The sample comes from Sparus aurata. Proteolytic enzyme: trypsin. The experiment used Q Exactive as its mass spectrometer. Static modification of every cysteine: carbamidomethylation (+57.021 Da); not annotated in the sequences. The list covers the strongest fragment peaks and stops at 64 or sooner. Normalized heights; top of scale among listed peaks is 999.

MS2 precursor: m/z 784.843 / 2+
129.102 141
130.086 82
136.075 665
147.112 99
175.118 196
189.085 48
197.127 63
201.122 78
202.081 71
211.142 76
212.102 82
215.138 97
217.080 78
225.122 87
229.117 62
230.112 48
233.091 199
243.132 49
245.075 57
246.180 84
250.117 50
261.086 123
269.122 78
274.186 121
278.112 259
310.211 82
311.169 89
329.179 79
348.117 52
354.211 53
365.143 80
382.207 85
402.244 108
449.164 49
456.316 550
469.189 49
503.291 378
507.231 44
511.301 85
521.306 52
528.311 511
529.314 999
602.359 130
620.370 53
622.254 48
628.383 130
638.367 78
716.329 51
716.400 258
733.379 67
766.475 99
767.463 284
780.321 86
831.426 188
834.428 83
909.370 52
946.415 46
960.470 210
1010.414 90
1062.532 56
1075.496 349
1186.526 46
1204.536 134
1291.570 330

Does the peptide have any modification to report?
No, none.

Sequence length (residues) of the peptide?
Number of residues: 13.

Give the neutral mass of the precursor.
Neutral mass: 1567.671 Da; formula: (m/z − 1.00728) × 2.

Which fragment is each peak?
y1	175.118
y2	274.186
y3	402.244
y4	503.291
y5	602.359
y6	716.400
y7	831.426
y8	960.470
y9	1075.496
y10	1204.536
y11	1291.570
b2	278.112
b3	365.143
y10-H2O	1186.526
b2-NH3	261.086
b3-NH3	348.117
a2	250.117
int(VTQ-H2O)	311.169
int(VTQ)	329.179
imm. Y	136.075

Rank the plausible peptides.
{"YNSEDEDNVTQVR": "firm"}

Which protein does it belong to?
Catalase (CAT, A0A671V6X8), residues 421 to 433.

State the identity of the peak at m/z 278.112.
The peak at m/z 278.112 is assigned to b2, which represents the first 2 residues (YN), charge 1+.